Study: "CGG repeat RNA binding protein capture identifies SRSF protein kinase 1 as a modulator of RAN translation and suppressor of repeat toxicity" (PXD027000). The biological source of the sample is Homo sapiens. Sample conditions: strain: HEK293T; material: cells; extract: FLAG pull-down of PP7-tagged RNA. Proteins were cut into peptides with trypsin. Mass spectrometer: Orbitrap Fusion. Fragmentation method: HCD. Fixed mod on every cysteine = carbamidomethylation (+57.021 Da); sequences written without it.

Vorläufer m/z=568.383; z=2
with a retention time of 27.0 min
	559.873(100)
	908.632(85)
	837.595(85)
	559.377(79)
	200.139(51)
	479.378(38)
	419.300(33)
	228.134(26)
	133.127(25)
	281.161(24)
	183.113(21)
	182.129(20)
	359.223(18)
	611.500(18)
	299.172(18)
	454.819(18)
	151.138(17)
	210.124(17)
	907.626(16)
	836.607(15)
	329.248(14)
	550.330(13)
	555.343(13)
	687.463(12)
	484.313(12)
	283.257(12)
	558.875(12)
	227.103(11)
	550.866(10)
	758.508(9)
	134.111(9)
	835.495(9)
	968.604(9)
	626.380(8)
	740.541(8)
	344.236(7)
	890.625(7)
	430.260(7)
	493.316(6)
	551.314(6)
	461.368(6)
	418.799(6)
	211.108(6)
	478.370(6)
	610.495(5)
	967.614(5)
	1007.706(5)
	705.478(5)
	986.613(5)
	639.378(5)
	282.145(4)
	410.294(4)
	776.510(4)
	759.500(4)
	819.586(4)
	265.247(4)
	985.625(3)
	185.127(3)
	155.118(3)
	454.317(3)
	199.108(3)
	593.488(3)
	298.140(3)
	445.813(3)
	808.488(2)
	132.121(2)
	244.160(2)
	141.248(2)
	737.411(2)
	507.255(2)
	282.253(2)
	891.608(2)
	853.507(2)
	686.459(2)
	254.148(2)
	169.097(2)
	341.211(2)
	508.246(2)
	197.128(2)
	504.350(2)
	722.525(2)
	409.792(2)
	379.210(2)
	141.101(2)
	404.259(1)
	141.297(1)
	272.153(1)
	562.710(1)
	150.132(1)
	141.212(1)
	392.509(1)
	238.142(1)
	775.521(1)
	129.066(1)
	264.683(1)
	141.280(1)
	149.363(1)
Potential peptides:
1) QVAPEK[Label:2H(4)]PVK[Label:2H(4)]K[Label:2H(4)] (near certain, 99%)
PTMs: a SILAC label on K6, a SILAC label on K9 and a SILAC label on K10
Theoretical neutral mass: 1134.7514 Da
Matched intensity: 79%
Bonds covered: 8 of 9
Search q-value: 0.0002
Protein's organism: Homo sapiens
Residues whose order the peaks leave open: P7-V8
What each peak is:
  133.127 y1-18
  134.111 y1-17
  141.101 int AP-28
  151.138 y1
  169.097 int AP
  197.128 int PV
  199.108 int PE-28
  200.139 a2
  210.124 b2-18
  211.108 b2-17
  227.103 int PE
  228.134 b2
  265.247 y2-18
  281.161 b3-18
  282.145 b3-17
  283.257 y2
  298.140 int APE
  299.172 b3
  329.248 int K[Label:2H(4)]PV
  341.211 int PEK[Label:2H(4)]-18
  359.223 int PEK[Label:2H(4)]
  410.294 y7-18^2
  419.300 y7^2
  430.260 int APEK[Label:2H(4)]
  445.813 y8-18^2
  454.819 y8^2
  461.368 y4-18
  479.378 y4
  484.313 b9-18^2
  493.316 b9^2
  504.350 y9^2
  507.255 b5-18
  555.343 int PEK[Label:2H(4)]PV
  559.377 parent-18^2
  559.873 parent-17^2
  611.500 y5
  639.378 b6-18
  687.463 int PEK[Label:2H(4)]PVK[Label:2H(4)]
  722.525 y6-18
  737.411 b7-17
  740.541 y6
  819.586 y7-18
  835.495 b8-18
  837.595 y7
  853.507 b8
  890.625 y8-18
  891.608 y8-17
  908.632 y8
  967.614 b9-18
  968.604 b9-17
  985.625 b9
  1007.706 y9